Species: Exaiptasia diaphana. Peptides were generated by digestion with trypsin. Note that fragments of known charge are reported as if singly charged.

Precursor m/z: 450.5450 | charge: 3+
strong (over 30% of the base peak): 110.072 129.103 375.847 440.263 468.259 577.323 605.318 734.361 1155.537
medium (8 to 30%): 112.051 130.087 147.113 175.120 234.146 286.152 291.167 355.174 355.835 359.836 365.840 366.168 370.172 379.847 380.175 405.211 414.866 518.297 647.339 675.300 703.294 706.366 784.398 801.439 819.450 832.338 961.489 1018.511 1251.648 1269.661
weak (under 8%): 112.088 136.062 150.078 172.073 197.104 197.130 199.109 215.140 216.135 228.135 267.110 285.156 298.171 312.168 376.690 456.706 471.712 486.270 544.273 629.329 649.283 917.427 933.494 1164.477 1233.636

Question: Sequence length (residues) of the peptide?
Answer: Residue count: 11.

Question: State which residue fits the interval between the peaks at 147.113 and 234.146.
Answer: The residue mass of serine (S) is 87.032, which matches the gap of 87.033.

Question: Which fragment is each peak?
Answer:
- 110.072: imm H
- 112.088: imm R-17
- 129.103: y1-18
- 130.087: y1-17
- 147.113: y1
- 172.073: int NG
- 216.135: y2-18
- 228.135: int IN
- 234.146: y2
- 267.110: int HE
- 285.156: int ING
- 286.152: b2
- 291.167: y3
- 355.174: b3-98
- 405.211: y4
- 468.259: b4-98
- 518.297: y5
- 605.318: b5-98
- 629.329: y6-18
- 647.339: y6
- 675.300: a5
- 703.294: b5
- 734.361: b6-98
- 784.398: y7
- 832.338: b6
- 961.489: b8-98
- 1018.511: b9-98

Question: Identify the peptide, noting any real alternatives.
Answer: RES(+79.97)IHEINGSK (0.99)

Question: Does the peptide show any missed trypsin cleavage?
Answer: The enzyme failed to cut after R1, giving a count of 1.

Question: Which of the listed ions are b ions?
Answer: b2, b5 and b6.